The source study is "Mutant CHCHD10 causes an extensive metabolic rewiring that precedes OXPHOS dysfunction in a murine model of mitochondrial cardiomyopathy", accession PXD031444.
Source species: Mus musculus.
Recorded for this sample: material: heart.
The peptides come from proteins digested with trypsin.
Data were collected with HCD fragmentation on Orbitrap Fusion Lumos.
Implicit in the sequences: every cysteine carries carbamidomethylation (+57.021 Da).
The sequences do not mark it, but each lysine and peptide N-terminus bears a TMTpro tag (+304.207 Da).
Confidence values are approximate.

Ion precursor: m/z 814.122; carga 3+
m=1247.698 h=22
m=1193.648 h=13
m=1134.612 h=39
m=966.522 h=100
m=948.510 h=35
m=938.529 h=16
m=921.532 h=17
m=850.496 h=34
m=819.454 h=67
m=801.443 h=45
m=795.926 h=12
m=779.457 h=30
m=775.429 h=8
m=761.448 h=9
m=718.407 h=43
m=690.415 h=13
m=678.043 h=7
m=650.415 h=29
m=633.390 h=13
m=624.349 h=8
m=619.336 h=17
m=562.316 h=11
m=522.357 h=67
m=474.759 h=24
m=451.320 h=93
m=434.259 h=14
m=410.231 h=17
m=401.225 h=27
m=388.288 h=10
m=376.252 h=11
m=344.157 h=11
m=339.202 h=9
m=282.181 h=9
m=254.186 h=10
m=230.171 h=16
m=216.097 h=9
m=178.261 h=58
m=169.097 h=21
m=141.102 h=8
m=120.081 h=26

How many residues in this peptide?
Peptide length = 18 residues.

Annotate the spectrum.
  451.320 y1
  522.357 y2
  650.415 y3
  779.457 y4
  850.496 y5
  921.532 y6
  1193.648 y9
  434.259 b1
  562.316 b2
  619.336 b3
  718.407 b4
  819.454 b5
  966.522 b6
  1134.612 b8
  1247.698 b9
  633.390 y3-NH3
  761.448 y4-H2O
  801.443 b5-H2O
  948.510 b6-H2O
  690.415 a4
  938.529 a6
  141.102 int(PA-CO)
  169.097 int(PA)
  216.097 int(SQ)
  282.181 int(PAI)
  339.202 int(PAIG)
  344.157 int(GSQA)
  120.081 immonium F

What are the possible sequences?
EQGVTFPAIGSQAAEQAK, 90%

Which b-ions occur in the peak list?
b1, b2, b3, b4, b5, b6, b8 and b9.

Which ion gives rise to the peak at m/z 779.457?
m/z 779.457: y4, the last 4 residues (EQAK), charge 1+.

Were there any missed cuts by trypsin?
Zero.